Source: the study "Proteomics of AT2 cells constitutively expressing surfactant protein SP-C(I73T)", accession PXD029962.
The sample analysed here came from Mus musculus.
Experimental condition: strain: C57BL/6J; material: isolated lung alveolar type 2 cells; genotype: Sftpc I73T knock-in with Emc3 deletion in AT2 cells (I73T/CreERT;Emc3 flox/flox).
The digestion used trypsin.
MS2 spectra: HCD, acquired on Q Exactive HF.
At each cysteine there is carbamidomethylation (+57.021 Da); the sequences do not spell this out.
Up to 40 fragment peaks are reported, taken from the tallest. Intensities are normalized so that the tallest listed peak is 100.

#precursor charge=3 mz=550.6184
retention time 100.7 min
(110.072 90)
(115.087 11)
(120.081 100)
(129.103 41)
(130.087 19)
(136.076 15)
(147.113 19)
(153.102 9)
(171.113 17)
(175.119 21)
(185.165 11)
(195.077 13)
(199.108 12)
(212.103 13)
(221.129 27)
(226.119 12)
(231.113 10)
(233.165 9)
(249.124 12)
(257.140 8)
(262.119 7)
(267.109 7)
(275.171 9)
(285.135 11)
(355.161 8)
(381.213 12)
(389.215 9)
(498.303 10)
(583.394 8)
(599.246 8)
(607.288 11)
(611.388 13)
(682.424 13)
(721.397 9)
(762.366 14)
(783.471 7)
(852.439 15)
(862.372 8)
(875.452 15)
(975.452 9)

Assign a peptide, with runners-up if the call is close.
* DRLLLATMESMNAGK, 99%

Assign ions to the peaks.
129.103 y1-18
130.087 y1-17
147.113 y1
275.171 y3
389.215 y4
498.303 b4
583.394 a5
607.288 y6
611.388 b5
682.424 b6
783.471 b7